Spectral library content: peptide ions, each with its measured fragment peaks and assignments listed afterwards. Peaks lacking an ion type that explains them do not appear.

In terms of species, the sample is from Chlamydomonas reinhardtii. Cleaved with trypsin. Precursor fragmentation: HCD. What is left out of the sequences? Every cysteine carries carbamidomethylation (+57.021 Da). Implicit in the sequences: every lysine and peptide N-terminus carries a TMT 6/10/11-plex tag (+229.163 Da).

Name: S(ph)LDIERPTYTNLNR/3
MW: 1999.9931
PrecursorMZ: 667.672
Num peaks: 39
112.09 35 immonium R-NH3
136.08 25 immonium Y
158.09 23 y1-NH3+
175.12 100 y1+
230.17 84 cleaved tag
272.13 22 y2-NH3+
385.22 5 y3-NH3+
397.17 6 b1+
402.24 7 y3+
412.27 7 b2-H3PO4+
463.27 12 b6-H3PO4++
489.75 5 y8++
499.26 5 y4-NH3+
516.29 14 y4+
527.30 47 b3-H3PO4+
559.29 7 y9-NH3++
562.32 13 b8-H3PO4++
567.80 23 y9++
617.33 31 y5+
625.28 23 b3+
635.01 49 parent-H3PO4+++
635.34 94 parent-H3PO4+++ iso1
640.38 6 b4-H3PO4+
679.86 6 y11-H2O++
680.36 24 y11-NH3++
688.86 59 y11++
694.37 5 b10-H3PO4++
694.87 7 b10-H3PO4++ iso1
738.36 14 b4+
746.38 13 y12++
751.39 15 b11-H3PO4++
769.43 6 b5-H3PO4+
780.40 29 y6+
802.92 5 y13++
881.44 16 y7+
960.49 28 y8-H2O+
961.48 23 y8-NH3+
978.49 93 y8+
1246.61 5 y10-NH3+
Assignment confidence: 0.99

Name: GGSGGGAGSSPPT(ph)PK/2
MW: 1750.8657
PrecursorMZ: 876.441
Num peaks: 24
230.17 37 cleaved tag
287.19 2 b1+
376.27 10 y1+
431.24 3 b3+
455.32 2 y2-H2O+
473.33 100 y2+
545.29 3 b5+
556.36 32 y3-H3PO4+
574.31 2 a6+
602.31 8 b6+
645.35 7 a7+
653.42 4 y4-H3PO4+
673.35 9 b7+
730.37 9 b8+
750.47 14 y5-H3PO4+
789.40 7 a9+
799.39 4 b9-H2O+
817.40 24 b9+
827.45 57 parent-H3PO4++
837.50 3 y6-H3PO4+
886.42 25 b10-H2O+
904.43 51 b10+
1001.48 2 b11+
1181.57 23 b13-H3PO4+
Assignment confidence: 0.99

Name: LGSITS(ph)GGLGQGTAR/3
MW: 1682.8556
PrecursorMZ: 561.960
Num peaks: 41
112.09 3 immonium R-NH3
143.12 5 internal GL-CO
158.09 9 y1-NH3+
171.11 2 internal GL
175.12 25 y1+
186.09 6 internal GQ
229.13 7 y2-NH3+
230.17 19 cleaved tag
246.15 5 y2+
257.64 6 y5-H2O++
282.05 2 internal S(ph)GG
315.26 6 a1+
330.18 2 y3-NH3+
343.25 8 b1+
347.20 4 y3+
387.20 4 y4-NH3+
400.27 16 b2+
404.22 31 y4+
459.31 17 a3+
469.30 12 b3-H2O+
487.30 87 b3+
515.26 6 y5-NH3+
532.28 17 y5+
571.29 5 y6-H2O+
572.27 14 y6-NH3+
572.39 21 a4+
582.38 8 b4-H2O+
589.30 100 y6+
600.39 44 b4+
683.42 4 b5-H2O+
685.36 2 y7-NH3+
701.44 5 b5+
702.39 13 y7+
742.38 2 y8-NH3+
759.41 16 y8+
770.46 2 b6-H3PO4+
816.43 4 y9+
827.48 2 b7-H3PO4+
884.50 7 b8-H3PO4+
885.45 5 y10-H3PO4+
982.48 6 b8+
Assignment confidence: 0.99